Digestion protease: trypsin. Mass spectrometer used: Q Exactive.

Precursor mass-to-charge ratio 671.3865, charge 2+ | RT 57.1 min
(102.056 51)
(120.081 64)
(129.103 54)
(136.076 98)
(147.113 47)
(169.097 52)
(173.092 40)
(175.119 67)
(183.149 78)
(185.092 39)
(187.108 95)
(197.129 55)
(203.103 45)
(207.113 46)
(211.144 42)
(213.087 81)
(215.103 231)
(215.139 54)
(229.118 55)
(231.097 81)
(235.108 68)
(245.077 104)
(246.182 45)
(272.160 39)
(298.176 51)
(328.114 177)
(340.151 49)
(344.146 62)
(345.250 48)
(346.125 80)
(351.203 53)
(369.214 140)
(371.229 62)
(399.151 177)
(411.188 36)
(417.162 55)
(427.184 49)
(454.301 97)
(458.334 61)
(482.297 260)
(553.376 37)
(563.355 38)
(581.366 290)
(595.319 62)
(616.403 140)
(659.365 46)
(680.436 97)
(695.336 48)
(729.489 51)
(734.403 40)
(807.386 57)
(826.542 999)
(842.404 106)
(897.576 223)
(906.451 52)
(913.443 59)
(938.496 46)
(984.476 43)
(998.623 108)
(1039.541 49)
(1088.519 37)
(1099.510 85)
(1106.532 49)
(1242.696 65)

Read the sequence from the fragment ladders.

The precursor's neutral mass is 1340.758 Da, given m/z 671.3865 and charge 2+.

y ions in order from the C-terminus, measured from water plus a proton (19.018):
y1 147.113: +128.095 = K
y2 246.182: +99.069 = V
y3 345.250: +99.068 = V
y4 458.334: +113.084 = L/I
y6 616.403: +158.069 = perhaps A + S, or G + T (order unknown)
y7 729.489: +113.086 = L/I
y8 826.542: +97.053 = P
y9 897.576: +71.034 = A
y10 998.623: +101.047 = T
y12 1242.696: +244.073 = perhaps D + E, or M(+15.99) + P (order unknown)
Subtracting the last y ion from MH+: 99.07 = V

b series, reading in from the N-terminus, initial value a proton (1.007):
b2 215.103: +214.096 = perhaps D + V (order unknown)
b3 344.146: +129.043 = E

b 215.103 plus y 1242.696 differs from the neutral mass plus two protons by 115.03 = D

Putting the steps together: VDETAPL<158.069>LVVK. This is not a full sequence. I and L are not distinguished.

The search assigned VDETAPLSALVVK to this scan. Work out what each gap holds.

158.069: SA, 158.069 by calculation
Whole peptide: calculated 1340.755 Da, measured 1340.758.

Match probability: 0.99
Matched peaks: 102.056 imm E; 129.103 y1-H2O; 147.113 y1; 187.108 a2; 215.103 b2; 246.182 y2; 272.160 internal-LSA; 298.176 internal-PLS; 328.114 internal-DET-H2O; 344.146 b3; 345.250 y3; 346.125 internal-DET; 369.214 internal-APLS; 371.229 internal-SALV; 417.162 internal-DETA; 427.184 b4-H2O; 458.334 y4; 482.297 internal-PLSAL; 581.366 internal-PLSALV; 616.403 y6; 729.489 y7; 826.542 y8; 897.576 y9; 998.623 y10; 1242.696 y12